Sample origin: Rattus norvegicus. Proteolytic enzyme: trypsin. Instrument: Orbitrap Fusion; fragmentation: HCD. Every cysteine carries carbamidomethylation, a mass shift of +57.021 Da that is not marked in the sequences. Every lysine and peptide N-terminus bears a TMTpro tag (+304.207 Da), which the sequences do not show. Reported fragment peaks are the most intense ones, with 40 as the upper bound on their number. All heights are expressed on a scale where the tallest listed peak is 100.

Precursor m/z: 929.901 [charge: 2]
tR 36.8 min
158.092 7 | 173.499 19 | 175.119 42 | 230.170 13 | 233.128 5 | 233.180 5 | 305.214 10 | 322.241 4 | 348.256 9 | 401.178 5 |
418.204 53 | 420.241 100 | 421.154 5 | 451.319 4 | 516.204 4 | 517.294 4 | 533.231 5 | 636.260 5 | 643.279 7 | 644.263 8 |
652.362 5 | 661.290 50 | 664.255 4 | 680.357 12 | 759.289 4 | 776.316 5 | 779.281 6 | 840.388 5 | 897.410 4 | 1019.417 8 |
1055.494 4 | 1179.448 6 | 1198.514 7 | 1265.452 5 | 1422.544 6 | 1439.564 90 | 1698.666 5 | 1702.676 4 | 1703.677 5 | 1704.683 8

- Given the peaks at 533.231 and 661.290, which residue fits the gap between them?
  With a residue mass of 128.059, glutamine (Q) matches the gap of 128.059.

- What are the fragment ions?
  175.119 y1 | 418.204 y3 | 533.231 y4 | 661.290 y5 | 776.316 y6 | 1019.417 y8 | 1179.448 y9 | 1439.564 y11 | 420.241 b1 | 517.294 b2 | 680.357 b3 | 840.388 b4 | 897.410 b5 | 1198.514 b7 | 158.092 y1-NH3 | 401.178 y3-NH3 | 516.204 y4-NH3 | 643.279 y5-H2O | 644.263 y5-NH3 | 759.289 y6-NH3 | 1422.544 y11-NH3 | 652.362 a3 | 421.154 int(PYC) | 664.255 int(PYCGW) | 779.281 int(PYCGWD) | 305.214 intact tag

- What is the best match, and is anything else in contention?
  DPYCGWDQDQDR - very high

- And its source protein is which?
  Semaphorin-7A (Sema7a, A6J4Y5), residues 506 to 517.

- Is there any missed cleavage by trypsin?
  No, none.

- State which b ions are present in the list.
  b1, b2, b3, b4, b5 and b7.